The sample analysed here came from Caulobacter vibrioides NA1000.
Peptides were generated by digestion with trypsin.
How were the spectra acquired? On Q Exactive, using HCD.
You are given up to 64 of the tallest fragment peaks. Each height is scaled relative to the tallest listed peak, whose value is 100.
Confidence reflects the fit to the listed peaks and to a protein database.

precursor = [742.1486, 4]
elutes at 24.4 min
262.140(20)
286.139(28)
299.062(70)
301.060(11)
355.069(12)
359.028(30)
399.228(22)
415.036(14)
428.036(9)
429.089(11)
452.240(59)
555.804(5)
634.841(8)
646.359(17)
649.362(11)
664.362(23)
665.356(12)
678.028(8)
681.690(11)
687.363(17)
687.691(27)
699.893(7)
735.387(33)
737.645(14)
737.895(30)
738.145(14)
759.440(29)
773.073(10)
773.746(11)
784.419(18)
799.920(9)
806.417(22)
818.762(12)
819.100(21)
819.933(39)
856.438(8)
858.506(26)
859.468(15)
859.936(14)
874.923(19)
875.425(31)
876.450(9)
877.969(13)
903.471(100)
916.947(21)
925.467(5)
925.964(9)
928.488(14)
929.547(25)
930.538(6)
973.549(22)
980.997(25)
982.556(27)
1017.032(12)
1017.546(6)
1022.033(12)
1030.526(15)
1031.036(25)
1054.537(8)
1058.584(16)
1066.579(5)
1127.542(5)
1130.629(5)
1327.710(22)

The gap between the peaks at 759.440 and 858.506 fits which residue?
The spacing comes out at 99.066. That corresponds to valine (V), residue mass 99.068.

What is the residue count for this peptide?
29 residues.

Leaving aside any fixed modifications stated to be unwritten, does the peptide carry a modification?
Negative.

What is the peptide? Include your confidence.
GDLLIHGGPIHTGVEAAPTAEAVLIRDDK
Match probability: 99%

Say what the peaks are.
262.140 y2 | 286.139 b3 | 399.228 b4 | 555.804 b11^2 | 634.841 b13^2 | 646.359 y5 | 649.362 b6 | 664.362 y12^2 | 699.893 y13^2 | 735.387 y14^2 | 737.645 precursor-H2O^4 | 737.895 precursor-NH3^4 | 738.145 precursor-NH3^4 iso1 | 759.440 y6 | 773.073 y23^3 | 784.419 b16^2 | 799.920 y15^2 | 818.762 y24^3 | 819.100 y24^3 iso1 | 819.933 b17^2 | 858.506 y7 | 859.468 b18-H2O^2 | 877.969 y17^2 | 928.488 y18^2 | 929.547 y8 | 973.549 b10 | 1054.537 b22^2 | 1058.584 y9 | 1327.710 y12

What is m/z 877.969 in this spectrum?
Ion: y17^2. m/z: 877.969. Corresponds to the last 17 residues (GVEAAPTAEAVLIRDDK), charge 2+.